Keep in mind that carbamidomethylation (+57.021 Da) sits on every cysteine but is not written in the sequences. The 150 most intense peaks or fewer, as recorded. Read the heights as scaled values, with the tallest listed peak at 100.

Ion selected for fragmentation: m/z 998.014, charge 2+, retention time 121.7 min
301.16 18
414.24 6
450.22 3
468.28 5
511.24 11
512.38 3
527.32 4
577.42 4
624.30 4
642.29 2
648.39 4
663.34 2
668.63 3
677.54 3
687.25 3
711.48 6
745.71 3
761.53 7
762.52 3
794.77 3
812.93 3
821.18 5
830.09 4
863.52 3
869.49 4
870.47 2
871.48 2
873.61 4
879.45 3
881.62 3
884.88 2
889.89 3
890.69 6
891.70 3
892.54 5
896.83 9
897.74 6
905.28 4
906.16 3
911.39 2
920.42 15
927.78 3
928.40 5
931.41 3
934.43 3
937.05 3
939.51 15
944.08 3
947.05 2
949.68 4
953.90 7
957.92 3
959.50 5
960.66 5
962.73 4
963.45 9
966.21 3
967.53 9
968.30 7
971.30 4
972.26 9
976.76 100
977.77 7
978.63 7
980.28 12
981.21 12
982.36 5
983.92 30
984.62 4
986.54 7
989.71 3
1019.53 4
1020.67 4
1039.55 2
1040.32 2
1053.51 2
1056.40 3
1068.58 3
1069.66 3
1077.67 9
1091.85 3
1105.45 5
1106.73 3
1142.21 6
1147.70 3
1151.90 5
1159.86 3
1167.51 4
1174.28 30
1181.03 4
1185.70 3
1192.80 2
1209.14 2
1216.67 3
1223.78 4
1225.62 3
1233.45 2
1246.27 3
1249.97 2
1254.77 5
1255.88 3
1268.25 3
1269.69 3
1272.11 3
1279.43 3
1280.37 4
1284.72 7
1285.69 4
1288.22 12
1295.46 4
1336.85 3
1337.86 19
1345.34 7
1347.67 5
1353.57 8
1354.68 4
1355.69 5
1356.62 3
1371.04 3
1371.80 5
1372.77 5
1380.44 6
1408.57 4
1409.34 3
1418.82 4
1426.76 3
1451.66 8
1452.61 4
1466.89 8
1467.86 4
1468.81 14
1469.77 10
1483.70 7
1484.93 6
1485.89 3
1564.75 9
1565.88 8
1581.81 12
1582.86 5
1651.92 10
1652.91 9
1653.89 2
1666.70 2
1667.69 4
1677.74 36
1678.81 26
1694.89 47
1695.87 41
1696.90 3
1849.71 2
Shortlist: {"(carb)-RYLTALEEGNYDIIPGK": "45%"}
Peak identities:
- y3, 301.16
- y4, 414.24
- y5, 527.32
- b4, 577.42
- y6, 642.29
- b5, 648.39
- b6, 761.53
- b6 M+1, 762.52
- b7-NH3, 873.61
- b15++, 896.83
- y9-NH3, 959.50
- y9, 976.76
- y9 M+1, 977.77
- b8, 1019.53
- y11-H2O, 1216.67
- y12, 1347.67
- b11, 1353.57
- b11 M+1, 1354.68
- y13, 1418.82
- b12-NH3, 1451.66
- b12-NH3 M+1, 1452.61
- b12, 1468.81
- b12 M+1, 1469.77
- b13-NH3, 1564.75
- b13-NH3 M+1, 1565.88
- b13, 1581.81
- b13 M+1, 1582.86
- b14-NH3, 1677.74
- b14-NH3 M+1, 1678.81
- b14, 1694.89
- b14 M+1, 1695.87

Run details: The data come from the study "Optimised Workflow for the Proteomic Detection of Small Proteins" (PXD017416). The sample material stems from Bacillus subtilis subsp. subtilis str. 168. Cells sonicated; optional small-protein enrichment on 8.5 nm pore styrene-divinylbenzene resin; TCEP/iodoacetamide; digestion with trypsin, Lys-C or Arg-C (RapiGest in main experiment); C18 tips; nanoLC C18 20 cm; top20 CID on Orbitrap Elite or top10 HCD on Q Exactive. Digest: trypsin. Fragmentation used: CID. Expect fragment mass errors of up to 0.5 m/z.